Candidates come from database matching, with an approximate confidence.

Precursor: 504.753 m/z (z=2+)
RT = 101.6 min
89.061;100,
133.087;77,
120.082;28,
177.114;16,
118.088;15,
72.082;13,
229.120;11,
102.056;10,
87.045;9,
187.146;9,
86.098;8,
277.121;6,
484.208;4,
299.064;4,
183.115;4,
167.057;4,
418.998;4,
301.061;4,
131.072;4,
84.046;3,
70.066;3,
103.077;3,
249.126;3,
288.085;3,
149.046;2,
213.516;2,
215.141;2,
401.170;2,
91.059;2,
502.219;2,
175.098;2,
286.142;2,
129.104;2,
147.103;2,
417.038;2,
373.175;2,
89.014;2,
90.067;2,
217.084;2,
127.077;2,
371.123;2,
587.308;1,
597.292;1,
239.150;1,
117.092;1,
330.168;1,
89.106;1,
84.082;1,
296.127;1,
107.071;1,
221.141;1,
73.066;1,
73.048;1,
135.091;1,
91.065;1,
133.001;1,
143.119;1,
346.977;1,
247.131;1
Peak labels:
m/z 120.082: imm. F
m/z 118.088: y1
m/z 72.082: imm. V
m/z 229.120: y2-H2O
m/z 102.056: imm. E
m/z 187.146: a2
m/z 86.098: imm. L/I
m/z 484.208: b5-H2O
m/z 84.046: imm. E-H2O
m/z 288.085: internal-DDG
m/z 215.141: b2
m/z 401.170: internal-IDDG
m/z 502.219: b5
m/z 286.142: internal-DGI
m/z 597.292: b6-H2O
m/z 330.168: b3
m/z 247.131: y2
Peptide call: TIDDGIFEV - 99%
Modifications: none
Monoisotopic mass: 1007.4811 Da
Share of listed intensity explained: 29%
Cleavages seen: 5 of 8
Precursor neutral mass: 1007.491 Da

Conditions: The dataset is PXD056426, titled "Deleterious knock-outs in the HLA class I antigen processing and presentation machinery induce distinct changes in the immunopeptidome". The sample derives from Homo sapiens. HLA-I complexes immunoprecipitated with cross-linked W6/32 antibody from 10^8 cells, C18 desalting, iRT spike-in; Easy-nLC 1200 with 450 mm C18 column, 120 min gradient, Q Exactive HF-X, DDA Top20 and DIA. The sample: strain: HAP1; material: cultured cells; extract: HLA class I immunopeptides (W6/32 immunoprecipitation). These peptides were analyzed without prior protease digestion. Dissociation method: HCD.